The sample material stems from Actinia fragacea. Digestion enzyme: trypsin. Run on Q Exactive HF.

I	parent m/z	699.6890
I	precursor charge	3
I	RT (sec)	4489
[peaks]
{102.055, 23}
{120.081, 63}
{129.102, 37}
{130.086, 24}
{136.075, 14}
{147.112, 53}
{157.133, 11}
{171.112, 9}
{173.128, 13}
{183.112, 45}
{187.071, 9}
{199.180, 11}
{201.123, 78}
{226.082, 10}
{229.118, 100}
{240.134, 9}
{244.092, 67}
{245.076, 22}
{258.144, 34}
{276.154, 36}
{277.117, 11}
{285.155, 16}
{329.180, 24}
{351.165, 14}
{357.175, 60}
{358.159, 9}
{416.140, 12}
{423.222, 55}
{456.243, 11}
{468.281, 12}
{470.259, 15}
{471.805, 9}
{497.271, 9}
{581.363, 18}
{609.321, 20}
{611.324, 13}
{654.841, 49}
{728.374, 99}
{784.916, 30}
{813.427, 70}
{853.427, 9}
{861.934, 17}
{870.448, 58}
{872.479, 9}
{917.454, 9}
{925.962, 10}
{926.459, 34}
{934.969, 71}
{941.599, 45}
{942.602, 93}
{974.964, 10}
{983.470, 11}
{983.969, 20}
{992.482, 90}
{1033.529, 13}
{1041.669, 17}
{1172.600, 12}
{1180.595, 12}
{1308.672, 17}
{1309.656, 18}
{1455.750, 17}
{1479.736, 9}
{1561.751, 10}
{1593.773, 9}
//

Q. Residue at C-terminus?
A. K = lysine.

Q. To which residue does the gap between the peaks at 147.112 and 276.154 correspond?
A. That is a gap of 129.042, so it matches glutamate (E) (residue mass 129.043).

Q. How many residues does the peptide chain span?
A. Length: 18 residues.

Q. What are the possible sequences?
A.
- LDENGLFSLDRVESVFEK (near certain)

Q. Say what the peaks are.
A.
ion	m/z
b2	229.118
y12²⁺	728.374
y17²⁺	992.482
a2	201.123
y16²⁺	934.969
y14²⁺	813.427
int(EN)	244.092
imm F	120.081
y15²⁺	870.448
y3	423.222
y1	147.112
y11²⁺	654.841
y1-H2O	129.102
y2	276.154
y2-H2O	258.144
y16-NH3²⁺	926.459
y13²⁺	784.916
y1-NH3	130.086
imm E	102.055
int(DE)	245.076
y17-NH3²⁺	983.969
y5	609.321
y11	1308.672
y15-NH3²⁺	861.934
y12	1455.750
int(NGL)	285.155
y10²⁺	611.324
int(DENG)	416.140
y17-H2O²⁺	983.470
int(FE)	277.117
y16-H2O²⁺	925.962
int(EN-H2O)	226.082
y8²⁺	497.271
int(GL)	171.112
b3	358.159

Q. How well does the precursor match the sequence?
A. theoretical_mz=699.6881; error=+1.2 ppm.